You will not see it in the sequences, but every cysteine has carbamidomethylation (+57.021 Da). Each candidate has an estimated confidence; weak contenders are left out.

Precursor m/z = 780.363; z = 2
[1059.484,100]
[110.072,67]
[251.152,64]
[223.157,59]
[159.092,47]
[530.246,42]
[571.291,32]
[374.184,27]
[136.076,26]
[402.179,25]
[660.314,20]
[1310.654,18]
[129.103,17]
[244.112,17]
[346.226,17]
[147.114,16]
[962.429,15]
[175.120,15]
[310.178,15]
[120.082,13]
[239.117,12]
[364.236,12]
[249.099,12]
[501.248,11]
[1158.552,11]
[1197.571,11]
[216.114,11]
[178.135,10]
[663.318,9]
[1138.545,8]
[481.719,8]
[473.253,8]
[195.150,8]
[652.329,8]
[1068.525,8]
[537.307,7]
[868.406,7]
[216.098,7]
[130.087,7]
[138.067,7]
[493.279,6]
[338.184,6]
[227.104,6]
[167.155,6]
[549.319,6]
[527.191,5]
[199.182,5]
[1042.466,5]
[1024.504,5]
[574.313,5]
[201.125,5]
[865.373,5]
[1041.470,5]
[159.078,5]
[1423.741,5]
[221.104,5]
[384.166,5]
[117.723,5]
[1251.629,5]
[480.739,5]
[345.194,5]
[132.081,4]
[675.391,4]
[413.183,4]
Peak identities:
- y1, 175.120
- y5, 663.318
- y7, 865.373
- y8, 962.429
- y8^2, 481.719
- y9, 1059.484
- y9^2, 530.246
- y10, 1158.552
- b2, 159.078
- b3, 216.098
- b4, 402.179
- b5, 501.248
- y9-H2O, 1041.470
- y9-NH3, 1042.466
- b4-H2O, 384.166
- a4, 374.184
- a5, 473.253
- imm(W), 159.092
Best candidate: SAGWVPPSDEEMVR
Match confidence: very high
Modifications: none | Elemental formula: C67H102N18O23S | Calculated monoisotopic mass: 1558.7086 Da | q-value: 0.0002 | Species: Candida albicans | Measured neutral mass: 1558.711 Da | Residues whose order the peaks leave open: S1-A2, S8-D9, E10-V13
Probably mixed in: HLIESITDDNLYK/2 at m/z 780.90, with y1 147.114, b2 251.152, y2 310.178, b3 364.236, b4 493.279, y4 537.307, y5 652.329, y7 868.406, b9 1024.504, y9 1068.525, b10 1138.545, y10 1197.571, b11 1251.629, y11 1310.654, y12 1423.741

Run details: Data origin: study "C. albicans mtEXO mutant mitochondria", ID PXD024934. Source organism: Candida albicans. Experimental condition: material: isolated mitochondria; extract: FASP trypsin digest. Peptides were produced with trypsin as the protease. How were the spectra acquired? On LTQ Orbitrap Elite, using HCD.